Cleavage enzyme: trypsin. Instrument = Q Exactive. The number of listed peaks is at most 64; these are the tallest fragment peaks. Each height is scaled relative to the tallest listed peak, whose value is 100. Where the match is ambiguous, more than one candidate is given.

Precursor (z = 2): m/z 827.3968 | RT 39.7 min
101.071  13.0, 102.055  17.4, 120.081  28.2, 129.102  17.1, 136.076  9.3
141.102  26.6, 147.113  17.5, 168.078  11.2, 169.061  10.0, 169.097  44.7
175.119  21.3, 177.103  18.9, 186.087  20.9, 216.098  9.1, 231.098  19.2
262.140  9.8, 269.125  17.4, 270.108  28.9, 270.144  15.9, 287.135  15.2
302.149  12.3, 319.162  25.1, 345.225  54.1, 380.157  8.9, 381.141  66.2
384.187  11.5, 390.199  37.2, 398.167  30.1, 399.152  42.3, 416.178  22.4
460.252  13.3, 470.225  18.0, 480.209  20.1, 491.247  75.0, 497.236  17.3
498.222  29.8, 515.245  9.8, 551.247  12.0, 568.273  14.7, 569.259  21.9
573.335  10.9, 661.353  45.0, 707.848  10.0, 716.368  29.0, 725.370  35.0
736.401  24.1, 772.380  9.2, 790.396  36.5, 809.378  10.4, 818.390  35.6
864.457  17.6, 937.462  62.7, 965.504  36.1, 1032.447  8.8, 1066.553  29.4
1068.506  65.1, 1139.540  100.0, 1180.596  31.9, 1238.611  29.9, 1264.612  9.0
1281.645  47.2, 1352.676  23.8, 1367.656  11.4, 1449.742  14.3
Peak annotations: 101.071 is a1; 102.055 is E immonium; 120.081 is F immonium; 129.102 is y1-H2O; 147.113 is y1; 168.078 is b2-H2O; 169.061 is b2-NH3; 186.087 is b2; 231.098 is internal TE; 262.140 is y2; 269.125 is b3-H2O; 270.108 is b3-NH3; 287.135 is b3; 319.162 is y3; 390.199 is y4; 398.167 is b4-H2O; 399.152 is b4-NH3; 416.178 is b4; 491.247 is y5; 497.236 is b5-H2O; 498.222 is b5-NH3; 515.245 is b5; 568.273 is b6-H2O; 569.259 is b6-NH3; 661.353 is y7; 772.380 is y8-H2O; 790.396 is y8; 818.390 is precursor-H2O^2; 937.462 is y9; 1032.447 is b10-H2O; 1068.506 is y10; 1139.540 is y11; 1238.611 is y12; 1367.656 is y13
Top hit: QGTEVAMFEGITAGDK
Confidence in the match: 99%
Not ruled out: nothing close
Formula: C70H112N18O26S
Theoretical neutral mass: 1652.7716 Da
Error: +4.5 ppm
Intensity explained: 58%
Bonds covered: 13 of 15
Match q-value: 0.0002
Residues whose order the peaks leave open: Q1-G2, G10-I11
Probable co-eluting peptide: GFPATNTTQYLDGLR, charge 2, m/z 827.42; its peaks: 175.119 is y1; 302.149 is b3; 345.225 is y3; 460.252 is y4; 573.335 is y5; 736.401 is y6; 864.457 is y7; 965.504 is y8; 1066.553 is y9; 1180.596 is y10; 1281.645 is y11; 1352.676 is y12; 1449.742 is y13